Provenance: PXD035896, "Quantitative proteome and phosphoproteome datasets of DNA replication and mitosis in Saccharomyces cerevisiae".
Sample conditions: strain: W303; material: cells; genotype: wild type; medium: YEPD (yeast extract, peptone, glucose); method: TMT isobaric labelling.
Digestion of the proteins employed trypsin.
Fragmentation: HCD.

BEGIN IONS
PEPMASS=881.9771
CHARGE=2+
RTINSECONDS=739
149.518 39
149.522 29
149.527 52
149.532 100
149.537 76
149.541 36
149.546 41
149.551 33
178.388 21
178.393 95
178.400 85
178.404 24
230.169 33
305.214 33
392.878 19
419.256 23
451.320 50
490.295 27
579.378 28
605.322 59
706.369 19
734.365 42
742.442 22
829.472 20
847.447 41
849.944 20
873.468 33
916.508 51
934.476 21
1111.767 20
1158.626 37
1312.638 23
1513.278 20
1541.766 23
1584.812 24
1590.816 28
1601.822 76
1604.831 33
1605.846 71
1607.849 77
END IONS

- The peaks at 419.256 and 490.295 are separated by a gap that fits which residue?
  Difference 71.039, in line with alanine (A) (residue mass 71.037).

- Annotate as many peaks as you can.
  605.322,b3
916.508,y5
451.320,y1
734.365,b4
847.447,b5
1158.626,y7
873.468,prec-17^2
305.214,tag ion
579.378,y2
490.295,b2
419.256,b1
1312.638,b9
742.442,y3
934.476,b6
829.472,y4
706.369,a4

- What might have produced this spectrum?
  [TMTpro]-NADELSSYQK[TMTpro] - secure

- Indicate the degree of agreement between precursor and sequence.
  By calculation the m/z is 881.9770, which means an error of +0.1 ppm.

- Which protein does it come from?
  Proteasome subunit alpha type-6 (PRE5, P40302), residues 52 to 61.

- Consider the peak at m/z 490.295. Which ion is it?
  m/z 490.295 represents b2, namely the first 2 residues (NA), charge 1+.

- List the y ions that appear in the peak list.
  y1, y2, y3, y4, y5 and y7.